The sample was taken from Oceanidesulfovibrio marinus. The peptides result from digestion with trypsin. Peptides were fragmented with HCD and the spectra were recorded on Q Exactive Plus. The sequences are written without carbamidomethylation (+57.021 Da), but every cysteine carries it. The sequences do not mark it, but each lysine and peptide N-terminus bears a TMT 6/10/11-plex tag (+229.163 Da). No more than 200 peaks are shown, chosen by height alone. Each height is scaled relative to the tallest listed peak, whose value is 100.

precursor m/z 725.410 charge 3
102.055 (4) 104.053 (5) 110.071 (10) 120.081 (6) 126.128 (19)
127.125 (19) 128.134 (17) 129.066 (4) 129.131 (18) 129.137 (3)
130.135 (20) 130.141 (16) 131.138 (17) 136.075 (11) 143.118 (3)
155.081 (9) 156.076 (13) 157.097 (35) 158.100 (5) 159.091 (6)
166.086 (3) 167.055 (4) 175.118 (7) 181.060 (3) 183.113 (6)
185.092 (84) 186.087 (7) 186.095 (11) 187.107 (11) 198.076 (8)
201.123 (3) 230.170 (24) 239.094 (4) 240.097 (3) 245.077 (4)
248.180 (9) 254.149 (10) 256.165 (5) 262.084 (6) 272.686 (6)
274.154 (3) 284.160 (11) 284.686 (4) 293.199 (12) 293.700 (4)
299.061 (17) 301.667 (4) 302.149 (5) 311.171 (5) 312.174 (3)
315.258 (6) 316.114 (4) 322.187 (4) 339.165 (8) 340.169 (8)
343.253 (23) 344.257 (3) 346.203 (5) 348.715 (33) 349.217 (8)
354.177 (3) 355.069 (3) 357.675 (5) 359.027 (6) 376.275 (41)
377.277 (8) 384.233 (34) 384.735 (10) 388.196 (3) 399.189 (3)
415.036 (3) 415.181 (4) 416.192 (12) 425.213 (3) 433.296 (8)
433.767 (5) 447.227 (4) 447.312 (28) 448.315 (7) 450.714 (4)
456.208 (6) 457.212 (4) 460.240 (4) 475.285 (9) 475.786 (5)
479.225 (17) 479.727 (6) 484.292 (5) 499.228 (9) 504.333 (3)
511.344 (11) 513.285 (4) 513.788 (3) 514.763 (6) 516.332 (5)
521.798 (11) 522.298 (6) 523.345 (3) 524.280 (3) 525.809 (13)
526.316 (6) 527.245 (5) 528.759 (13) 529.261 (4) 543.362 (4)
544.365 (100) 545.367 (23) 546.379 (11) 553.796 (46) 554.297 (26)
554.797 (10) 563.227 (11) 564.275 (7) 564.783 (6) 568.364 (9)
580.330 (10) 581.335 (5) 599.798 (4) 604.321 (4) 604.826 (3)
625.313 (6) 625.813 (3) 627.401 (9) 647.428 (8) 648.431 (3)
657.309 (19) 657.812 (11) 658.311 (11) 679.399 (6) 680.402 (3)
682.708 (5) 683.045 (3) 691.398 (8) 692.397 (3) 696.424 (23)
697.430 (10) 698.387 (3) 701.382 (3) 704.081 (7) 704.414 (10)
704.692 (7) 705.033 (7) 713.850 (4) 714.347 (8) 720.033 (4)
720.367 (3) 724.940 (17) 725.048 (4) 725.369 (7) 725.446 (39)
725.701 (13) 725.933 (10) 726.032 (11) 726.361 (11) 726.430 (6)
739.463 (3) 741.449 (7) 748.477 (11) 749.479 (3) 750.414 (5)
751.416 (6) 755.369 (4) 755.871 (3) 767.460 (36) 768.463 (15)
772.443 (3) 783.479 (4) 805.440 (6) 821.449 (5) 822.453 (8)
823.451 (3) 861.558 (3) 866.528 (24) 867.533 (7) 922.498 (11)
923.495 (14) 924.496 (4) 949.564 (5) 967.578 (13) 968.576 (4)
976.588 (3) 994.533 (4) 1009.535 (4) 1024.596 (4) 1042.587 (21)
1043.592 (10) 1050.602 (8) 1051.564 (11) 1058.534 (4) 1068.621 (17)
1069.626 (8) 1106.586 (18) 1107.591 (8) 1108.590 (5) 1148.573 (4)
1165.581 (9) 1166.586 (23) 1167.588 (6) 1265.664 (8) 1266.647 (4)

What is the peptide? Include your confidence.
LPAGQAVTTPGFNM[+15.9949]PAK [confident, 99%]

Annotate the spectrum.
  376.275 y1+ +K
  447.312 y2+ +A
  544.365 y3+ +P
  272.686 y3++
  691.398 y4+ +M[+15.9949]
  346.203 y4++
  805.440 y5+ +N
  1009.535 y7+ +GF
  1106.586 y8+ +P
  553.796 y8++
  604.321 y9++ +T
  343.253 b1+ +L
  511.344 b3+ +PA
  568.364 b4+ +G
  696.424 b5+ +Q
  767.460 b6+ +A
  866.528 b7+ +V
  967.578 b8+ +T
  1068.621 b9+ +T
  627.401 y4-CH4SO+
  741.449 y5-CH4SO+
  1042.587 y8-CH4SO+
  521.798 y8-CH4SO++
  679.399 b5-NH3+
  949.564 b8-H2O+
  315.258 a1+
  739.463 a6+
  302.149 internal PGF
  354.177 internal PAGQ
  416.192 internal PGFN
  425.213 internal PAGQA
  524.280 internal PAGQAV
  563.227 internal PGFNM[+15.9949]
  104.053 immonium M
  120.081 immonium F
  230.170 cleaved tag
  126.128 tag reporter
  127.125 tag reporter
  128.134 tag reporter
  129.131 tag reporter
  129.137 tag reporter
  130.135 tag reporter
  130.141 tag reporter
  131.138 tag reporter
  344.257 b1+ iso1
  377.277 y1+ iso1
  448.315 y2+ iso1
  522.298 y8-CH4SO++ iso1
  545.367 y3+ iso1
  554.297 y8++ iso1
  554.797 y8++ iso2
  604.826 y9++ iso1
  680.402 b5-NH3+ iso1
  692.397 y4+ iso1
  697.430 b5+ iso1
  768.463 b6+ iso1
  867.533 b7+ iso1
  968.576 b8+ iso1
  1043.592 y8-CH4SO+ iso1
  1069.626 b9+ iso1
  1107.591 y8+ iso1
  1108.590 y8+ iso2

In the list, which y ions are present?
y1, y2, y3, y4, y5, y7, y8 and y9.